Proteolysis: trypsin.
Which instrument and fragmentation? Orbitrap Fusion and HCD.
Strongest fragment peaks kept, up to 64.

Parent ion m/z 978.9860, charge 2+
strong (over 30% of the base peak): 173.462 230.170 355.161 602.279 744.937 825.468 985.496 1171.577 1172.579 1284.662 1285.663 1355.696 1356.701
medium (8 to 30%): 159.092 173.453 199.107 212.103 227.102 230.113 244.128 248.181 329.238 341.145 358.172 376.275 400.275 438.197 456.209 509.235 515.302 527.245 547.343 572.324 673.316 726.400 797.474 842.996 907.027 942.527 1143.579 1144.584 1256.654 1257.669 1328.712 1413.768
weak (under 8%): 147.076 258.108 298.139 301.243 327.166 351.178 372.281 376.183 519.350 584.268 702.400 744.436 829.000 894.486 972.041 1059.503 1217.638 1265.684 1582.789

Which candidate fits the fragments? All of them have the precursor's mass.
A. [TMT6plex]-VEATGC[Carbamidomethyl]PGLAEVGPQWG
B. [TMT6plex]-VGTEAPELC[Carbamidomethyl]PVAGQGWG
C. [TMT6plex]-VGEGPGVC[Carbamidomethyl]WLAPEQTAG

C
Matching b and y ions: 1 for A, 1 for B and 13 for C.

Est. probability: 99%
Fragment ions:
355.161 → internal-PEQ
1355.696 → b11
1284.662 → b10
1172.579 → b9 isotope
825.468 → b7
985.496 → b8
230.170 → intact tag
1171.577 → b9
602.279 → y6
515.302 → b3
456.209 → internal-PEQT
159.092 → Imm-W
726.400 → b6
797.474 → a7
1143.579 → a9
358.172 → y4-18
527.245 → internal-PEQTA
572.324 → b4
341.145 → internal-GEGP
329.238 → b1
230.113 → y3-18
673.316 → y7
212.103 → internal-GPG
147.076 → y2
376.183 → y4
584.268 → y6-18
298.139 → internal-APE
301.243 → a1